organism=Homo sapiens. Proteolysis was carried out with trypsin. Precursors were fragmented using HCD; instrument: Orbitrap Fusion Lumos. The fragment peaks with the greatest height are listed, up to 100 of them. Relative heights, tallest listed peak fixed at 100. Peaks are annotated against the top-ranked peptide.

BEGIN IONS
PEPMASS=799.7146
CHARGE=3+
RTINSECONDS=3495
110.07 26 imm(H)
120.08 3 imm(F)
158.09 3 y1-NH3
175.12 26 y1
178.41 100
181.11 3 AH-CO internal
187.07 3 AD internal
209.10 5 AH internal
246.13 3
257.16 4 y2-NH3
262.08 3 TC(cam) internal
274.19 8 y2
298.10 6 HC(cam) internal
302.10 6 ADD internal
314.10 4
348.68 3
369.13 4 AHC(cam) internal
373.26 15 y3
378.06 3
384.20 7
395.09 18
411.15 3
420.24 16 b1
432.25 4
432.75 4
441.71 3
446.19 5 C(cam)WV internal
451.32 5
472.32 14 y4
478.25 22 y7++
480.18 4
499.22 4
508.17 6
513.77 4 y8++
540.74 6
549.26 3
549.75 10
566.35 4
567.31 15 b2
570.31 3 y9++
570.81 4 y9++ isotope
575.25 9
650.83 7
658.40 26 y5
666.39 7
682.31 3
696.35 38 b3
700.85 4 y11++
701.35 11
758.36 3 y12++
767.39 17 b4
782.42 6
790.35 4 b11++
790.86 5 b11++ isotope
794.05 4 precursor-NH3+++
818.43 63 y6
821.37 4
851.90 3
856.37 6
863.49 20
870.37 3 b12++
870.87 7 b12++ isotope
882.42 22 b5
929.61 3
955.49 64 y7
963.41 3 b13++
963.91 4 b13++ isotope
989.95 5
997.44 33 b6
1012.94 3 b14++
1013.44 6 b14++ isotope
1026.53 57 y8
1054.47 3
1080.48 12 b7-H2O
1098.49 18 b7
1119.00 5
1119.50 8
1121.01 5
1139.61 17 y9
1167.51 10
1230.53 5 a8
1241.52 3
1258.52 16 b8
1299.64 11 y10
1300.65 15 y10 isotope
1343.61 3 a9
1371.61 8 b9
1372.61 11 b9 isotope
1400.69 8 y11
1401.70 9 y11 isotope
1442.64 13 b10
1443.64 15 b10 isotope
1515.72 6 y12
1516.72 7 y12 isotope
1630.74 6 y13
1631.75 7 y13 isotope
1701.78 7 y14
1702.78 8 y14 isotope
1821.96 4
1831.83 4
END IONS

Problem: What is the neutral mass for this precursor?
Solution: 2396.122 Da, where the mass equals 3 times (m/z − 1.00728).

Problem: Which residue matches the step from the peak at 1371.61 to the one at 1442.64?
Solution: Delta = 71.03; match: alanine (A) (residue mass 71.04).

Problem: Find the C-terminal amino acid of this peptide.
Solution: Arginine, symbol R.

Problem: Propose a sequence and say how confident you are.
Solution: {"(tmtpro)-DFEADDTC(cam)LAHC(cam)WVVVR": "99%"}